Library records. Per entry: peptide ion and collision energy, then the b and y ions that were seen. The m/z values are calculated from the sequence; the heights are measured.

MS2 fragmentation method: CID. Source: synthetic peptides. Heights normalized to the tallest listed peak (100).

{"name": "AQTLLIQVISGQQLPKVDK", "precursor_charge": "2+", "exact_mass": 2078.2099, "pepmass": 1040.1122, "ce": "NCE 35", "data": [[301.1506,1,"b3"],[361.2082,13,"y3"],[414.2347,4,"b4"],[489.3031,5,"y4"],[527.3188,13,"b5"],[550.3090,2,"y10++"],[586.3559,100,"y5"],[640.4028,14,"b6"],[656.3852,2,"y12++"],[699.4399,19,"y6"],[720.4145,3,"y13++"],[768.4614,10,"b7"],[827.4985,9,"y7"],[833.4985,18,"y15++"],[867.5298,31,"b8"],[890.0406,10,"y16++"],[909.5460,7,"b17++"],[940.5644,26,"y17++"],[955.5571,10,"y8"],[967.0595,3,"b18++"],[980.6139,21,"b9"],[1004.5937,2,"y18++"],[1012.5786,82,"y9"],[1067.6459,17,"b10"],[1099.6106,83,"y10"],[1124.6674,4,"b11"],[1212.6947,79,"y11"],[1252.7260,12,"b12"],[1311.7631,43,"y12"],[1380.7845,17,"b13"],[1439.8217,47,"y13"],[1493.8687,46,"b14"],[1552.9058,29,"y14"],[1590.9214,1,"b15"],[1665.9897,7,"y15"],[1719.0164,8,"b16"],[1779.0739,1,"y16"],[1818.0847,9,"b17"],[1880.1216,1,"y17"],[1933.1117,3,"b18"]]}

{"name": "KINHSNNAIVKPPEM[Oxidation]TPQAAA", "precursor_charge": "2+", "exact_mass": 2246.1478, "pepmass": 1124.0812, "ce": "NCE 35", "data": [[356.2292,1,"b3"],[360.1878,1,"y4"],[457.2405,4,"y5"],[493.2881,2,"b4"],[546.3015,1,"b10++"],[558.2882,1,"y6"],[580.3202,1,"b5"],[610.3489,1,"b11++"],[628.3212,1,"y12++"],[694.3631,2,"b6"],[705.3236,1,"y7"],[707.4017,1,"b13++"],[720.3818,1,"y14++"],[777.4033,1,"y15++"],[808.4060,2,"b7"],[834.3662,1,"y8"],[834.4247,1,"y16++"],[845.4407,1,"b15++"],[879.4431,7,"b8"],[895.9645,3,"b16++"],[931.4189,3,"y9"],[944.4909,1,"b17++"],[946.4702,2,"y18++"],[992.5272,19,"b9"],[1003.4916,6,"y19++"],[1008.5202,5,"b18++"],[1028.4717,100,"y10"],[1044.0387,10,"b19++"],[1060.0337,4,"y20++"],[1079.5574,21,"b20++"],[1156.5667,21,"y11"],[1219.6906,79,"b11"],[1255.6351,10,"y12"],[1316.7433,2,"b12"],[1368.7191,5,"y13"],[1413.7961,1,"b13"],[1439.7562,3,"y14"],[1542.8387,3,"b14"],[1553.7992,1,"y15"],[1667.8422,2,"y16"],[1689.8741,1,"b15"],[1754.8741,3,"y17"],[1790.9218,2,"b16"],[1887.9745,1,"b17"],[1891.9331,1,"y18"]]}

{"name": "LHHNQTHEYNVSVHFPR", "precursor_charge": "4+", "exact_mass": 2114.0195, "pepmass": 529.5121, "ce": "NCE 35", "data": [[168.0889,1,"b4+++"],[175.1190,1,"y1"],[186.1045,1,"y4+++"],[210.1237,1,"y3++"],[210.7751,1,"b5+++"],[219.1273,1,"y5+++"],[244.4576,1,"b6+++"],[248.1380,1,"y6+++"],[251.1503,17,"b2"],[272.1717,3,"y2"],[278.6532,6,"y4++"],[281.1608,1,"y7+++"],[290.1440,1,"b7+++"],[319.1751,1,"y8+++"],[328.1874,2,"y5++"],[333.1581,1,"b8+++"],[366.1828,1,"b6++"],[373.5296,1,"y9+++"],[387.5126,1,"b9+++"],[388.2092,1,"b3"],[416.5438,1,"y10+++"],[419.2401,8,"y3"],[421.2376,2,"y7++"],[425.5269,2,"b10+++"],[434.7123,1,"b7++"],[458.5497,2,"b11+++"],[462.2301,3,"y11+++"],[478.2591,1,"y8++"],[499.2336,2,"b8++"],[538.5988,1,"y13+++"],[556.2991,8,"y4"],[559.7907,3,"y9++"],[566.2695,4,"b14+++"],[576.6132,9,"y14+++"],[580.7653,1,"b9++"],[615.2923,2,"b15+++"],[622.2994,100,"y15+++"],[624.3120,5,"y10++"],[630.3107,3,"b5"],[637.7867,6,"b10++"],[647.6432,1,"b16+++"],[655.3674,4,"y5"],[667.9857,2,"y16+++"],[687.3209,9,"b11++"],[692.8415,5,"y11++"],[730.8369,3,"b12++"],[731.3583,2,"b6"],[742.3995,3,"y6"],[743.3653,3,"y12++"],[780.3711,2,"b13++"],[807.3946,1,"y13++"],[841.4679,1,"y7"],[864.4161,2,"y14++"],[868.4172,1,"b7"],[922.4348,1,"b15++"],[932.9455,1,"y15++"],[955.5108,1,"y8"],[1118.5741,1,"y9"],[1247.6167,1,"y10"],[1274.5662,1,"b10"]]}

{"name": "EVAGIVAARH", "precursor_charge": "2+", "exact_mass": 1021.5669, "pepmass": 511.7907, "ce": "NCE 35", "data": [[156.0768,10,"y1"],[229.1183,5,"b2"],[277.1639,2,"y5++"],[300.1554,2,"b3"],[312.1779,9,"y2"],[333.7059,2,"y6++"],[357.1768,6,"b4"],[362.2166,8,"y7++"],[383.2150,20,"y3"],[397.7352,44,"y8++"],[434.2560,1,"b9++"],[447.2694,4,"y9++"],[454.2521,52,"y4"],[470.2609,16,"b5"],[553.3205,100,"y5"],[569.3293,7,"b6"],[640.3665,4,"b7"],[666.4045,9,"y6"],[711.4036,2,"b8"],[723.4260,19,"y7"],[794.4631,21,"y8"],[867.5047,28,"b9"],[893.5316,1,"y9"]]}

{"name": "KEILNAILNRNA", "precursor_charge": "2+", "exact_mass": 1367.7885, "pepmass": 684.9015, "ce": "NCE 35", "data": [[204.0979,1,"y2"],[258.1448,12,"b2"],[335.2001,1,"b6++"],[360.1990,10,"y3"],[371.2289,18,"b3"],[386.2272,1,"y7++"],[443.2487,1,"y8++"],[448.2842,2,"b8++"],[474.2419,44,"y4"],[484.3130,26,"b4"],[499.7907,2,"y9++"],[505.3057,1,"b9++"],[556.3328,4,"y10++"],[583.3562,43,"b10++"],[587.3260,75,"y5"],[598.3559,8,"b5"],[620.8541,3,"y11++"],[640.3777,74,"b11++"],[669.3930,22,"b6"],[700.4100,62,"y6"],[771.4471,61,"y7"],[782.4771,30,"b7"],[885.4901,100,"y8"],[895.5612,27,"b8"],[998.5742,63,"y9"],[1009.6041,8,"b9"],[1111.6582,54,"y10"],[1165.7052,4,"b10"],[1240.7008,44,"y11"]]}

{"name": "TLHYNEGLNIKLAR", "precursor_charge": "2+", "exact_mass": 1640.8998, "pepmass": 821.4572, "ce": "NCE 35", "data": [[246.1561,1,"y2"],[352.1979,12,"b3"],[359.2401,4,"y3"],[408.1878,1,"b7++"],[414.2767,1,"y7++"],[487.3351,12,"y4"],[507.3087,1,"y9++"],[515.2612,8,"b4"],[521.7513,2,"b9++"],[564.3302,14,"y10++"],[578.2933,1,"b10++"],[600.4191,6,"y5"],[629.3042,5,"b5"],[642.3408,4,"b11++"],[645.8619,11,"y11++"],[714.3913,100,"y12++"],[714.4621,100,"y6"],[734.4014,6,"b13++"],[758.3468,12,"b6"],[770.9333,3,"y13++"],[815.3682,1,"b7"],[827.5461,2,"y7"],[884.5676,19,"y8"],[928.4523,4,"b8"],[1013.6102,10,"y9"],[1042.4952,6,"b9"],[1127.6531,32,"y10"],[1155.5793,8,"b10"],[1283.6743,4,"b11"],[1290.7164,26,"y11"],[1396.7583,2,"b12"],[1427.7754,3,"y12"],[1467.7954,5,"b13"]]}

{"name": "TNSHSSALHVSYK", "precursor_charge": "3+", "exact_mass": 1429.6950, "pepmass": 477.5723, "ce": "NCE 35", "data": [[147.1128,2,"y1"],[199.1077,3,"y3++"],[216.0979,14,"b2"],[264.1141,1,"b5++"],[303.1299,3,"b3"],[307.6301,1,"b6++"],[310.1761,4,"y2"],[317.1714,24,"y5++"],[343.1486,1,"b7++"],[373.7134,3,"y6++"],[397.2082,18,"y3"],[409.2320,4,"y7++"],[440.1888,4,"b4"],[452.7480,8,"y8++"],[468.2201,61,"b9++"],[496.2640,51,"y9++"],[496.2766,51,"y4"],[517.7543,16,"b10++"],[527.2208,2,"b5"],[561.2703,6,"b11++"],[564.7935,24,"y10++"],[608.3094,100,"y11++"],[614.2529,2,"b6"],[633.3355,30,"y5"],[642.8020,7,"b12++"],[665.3309,15,"y12++"],[685.2900,9,"b7"],[746.4196,4,"y6"],[798.3741,9,"b8"],[817.4567,2,"y7"],[904.4887,4,"y8"],[935.4330,1,"b9"],[991.5208,6,"y9"],[1034.5013,1,"b10"]]}